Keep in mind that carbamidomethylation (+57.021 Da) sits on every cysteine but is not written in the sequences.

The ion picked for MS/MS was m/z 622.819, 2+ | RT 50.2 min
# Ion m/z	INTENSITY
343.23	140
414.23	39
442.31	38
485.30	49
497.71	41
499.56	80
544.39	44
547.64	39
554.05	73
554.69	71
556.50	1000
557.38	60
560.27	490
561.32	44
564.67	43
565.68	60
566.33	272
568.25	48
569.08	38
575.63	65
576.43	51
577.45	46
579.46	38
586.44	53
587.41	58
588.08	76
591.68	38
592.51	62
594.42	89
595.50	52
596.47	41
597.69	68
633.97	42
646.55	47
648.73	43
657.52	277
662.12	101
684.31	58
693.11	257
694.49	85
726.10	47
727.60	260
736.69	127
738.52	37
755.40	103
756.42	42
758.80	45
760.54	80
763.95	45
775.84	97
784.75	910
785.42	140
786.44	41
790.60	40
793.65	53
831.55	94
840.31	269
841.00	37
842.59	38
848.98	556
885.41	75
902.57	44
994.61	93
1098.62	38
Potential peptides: {"SYYANFGVPVK": "90%"}
Modified residues: none
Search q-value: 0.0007
Neutral mass: 1243.623 Da
Residues whose order the peaks leave open: S1-Y2, P9-V10
Peak assignments:
y3: 343.23
y4: 442.31
y5: 499.56
y6: 646.55
y7: 760.54
y8: 831.55
y9: 994.61
b3: 414.23
b4: 485.30
b8: 902.57
b10: 1098.62
b7-H2O: 785.42
b8-NH3: 885.41

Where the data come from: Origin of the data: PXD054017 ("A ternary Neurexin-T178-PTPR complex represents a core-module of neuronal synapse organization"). The study covers Mus musculus and Rattus norvegicus. Conditions of this sample: material: brain membrane fraction; treatment: affinity purification with anti-RTN4R; method: Orbitrap Elite, CID top10. The digesting enzyme was trypsin. Fragment tolerance: 0.5 m/z.